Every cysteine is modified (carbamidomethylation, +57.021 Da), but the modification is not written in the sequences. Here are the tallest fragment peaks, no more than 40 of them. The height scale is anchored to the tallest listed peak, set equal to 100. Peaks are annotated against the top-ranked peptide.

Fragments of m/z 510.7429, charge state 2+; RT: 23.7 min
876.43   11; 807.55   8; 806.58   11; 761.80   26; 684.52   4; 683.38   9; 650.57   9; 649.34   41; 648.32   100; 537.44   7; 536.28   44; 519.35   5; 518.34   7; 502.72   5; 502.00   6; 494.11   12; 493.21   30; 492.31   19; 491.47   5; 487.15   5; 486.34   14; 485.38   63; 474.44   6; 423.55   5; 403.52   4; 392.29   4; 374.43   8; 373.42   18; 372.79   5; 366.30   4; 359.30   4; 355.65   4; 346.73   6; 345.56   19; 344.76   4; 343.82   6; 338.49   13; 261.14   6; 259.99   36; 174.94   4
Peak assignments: y2 +YR = 338.49, y3 +F = 485.38, y4 +Y = 648.32, y6 +DL = 876.43, b3 +SGD = 259.99, b4 +L = 373.42, b5 +Y = 536.28, b6 +F = 683.38, b5-H2O = 518.34, precursor-H2O++ = 502.00, y3 isotope = 486.34, b5 isotope = 537.44, y4 isotope = 649.34, b6 isotope = 684.52
Potential peptides:
1. SGDLYFYR [0.99]
Mods: none | Molecular formula: C48H65N11O14 | Calculated monoisotopic mass: 1019.4712 Da | Mass error: +0.0 ppm | Share of listed intensity explained: 62% | Cleavages seen: 5 of 7 | Neutral mass: 1019.471 Da | Order not shown by the fragments: S1-G2, Y7-R8

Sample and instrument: Source species: Streptomyces lividans TK24. The study follows how the secreted proteome of Streptomyces lividans TK24 changes with growth medium and growth phase. Cultures were grown in minimal medium, minimal medium with casamino acids, nutrient broth or phage medium. Culture supernatants were sampled in mid-log, late-log and stationary phase, with biological replicates. Experimental condition: strain: TK24; material: culture supernatant (secretome); medium: minimal medium; time: late-log exponential phase; method: in-solution digestion. Proteins were cut into peptides with trypsin. Method used for fragmentation: CID. Low-resolution MS/MS; allow 0.5 m/z on fragment masses.